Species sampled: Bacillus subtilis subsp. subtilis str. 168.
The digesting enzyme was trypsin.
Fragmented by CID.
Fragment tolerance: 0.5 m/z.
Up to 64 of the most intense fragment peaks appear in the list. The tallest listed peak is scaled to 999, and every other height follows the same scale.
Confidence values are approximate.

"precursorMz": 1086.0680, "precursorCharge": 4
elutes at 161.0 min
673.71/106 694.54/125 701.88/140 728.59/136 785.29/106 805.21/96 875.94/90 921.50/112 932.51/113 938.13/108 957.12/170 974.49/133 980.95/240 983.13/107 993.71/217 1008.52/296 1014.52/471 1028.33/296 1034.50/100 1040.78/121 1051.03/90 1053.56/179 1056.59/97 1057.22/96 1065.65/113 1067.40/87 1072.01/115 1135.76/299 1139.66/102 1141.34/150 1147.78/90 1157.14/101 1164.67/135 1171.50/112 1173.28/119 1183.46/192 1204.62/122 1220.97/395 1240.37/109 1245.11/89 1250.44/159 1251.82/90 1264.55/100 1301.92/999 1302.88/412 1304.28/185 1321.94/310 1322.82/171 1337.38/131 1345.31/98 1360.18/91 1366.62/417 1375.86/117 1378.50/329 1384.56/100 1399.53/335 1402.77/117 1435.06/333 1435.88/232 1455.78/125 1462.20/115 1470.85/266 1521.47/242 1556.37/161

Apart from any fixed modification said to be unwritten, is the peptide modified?
Nope.

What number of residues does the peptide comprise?
40 amino acid residues.

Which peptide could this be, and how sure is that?
1. NTPMLEAFREADNVLRQGVQGISDLIATPGLINLDFADVK (near certain)

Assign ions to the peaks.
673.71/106[?] 694.54/125[y6] 701.88/140[?] 728.59/136[?] 785.29/106[?] 805.21/96[?] 875.94/90[?] 921.50/112[y8] 932.51/113[?] 938.13/108[?] 957.12/170[?] 974.49/133[?] 980.95/240[?] 983.13/107[?] 993.71/217[b17²⁺] 1008.52/296[?] 1014.52/471[b28³⁺] 1028.33/296[?] 1034.50/100[y9] 1040.78/121[?] 1051.03/90[?] 1053.56/179[?] 1056.59/97[?] 1057.22/96[?] 1065.65/113[?] 1067.40/87[?] 1072.01/115[?] 1135.76/299[b20²⁺] 1139.66/102[?] 1141.34/150[?] 1147.78/90[y10] 1157.14/101[?] 1164.67/135[?] 1171.50/112[b10-H2O] 1173.28/119[?] 1183.46/192[?] 1204.62/122[y11] 1220.97/395[b22²⁺] 1240.37/109[?] 1245.11/89[?] 1250.44/159[?] 1251.82/90[?] 1264.55/100[?] 1301.92/999[y12] 1302.88/412[y12 isotope] 1304.28/185[?] 1321.94/310[b24²⁺] 1322.82/171[?] 1337.38/131[?] 1345.31/98[?] 1360.18/91[?] 1366.62/417[?] 1375.86/117[?] 1378.50/329[b25²⁺] 1384.56/100[?] 1399.53/335[b39³⁺] 1402.77/117[y13] 1435.06/333[b26²⁺] 1435.88/232[?] 1455.78/125[y14-H2O] 1462.20/115[?] 1470.85/266[?] 1521.47/242[?] 1556.37/161[?]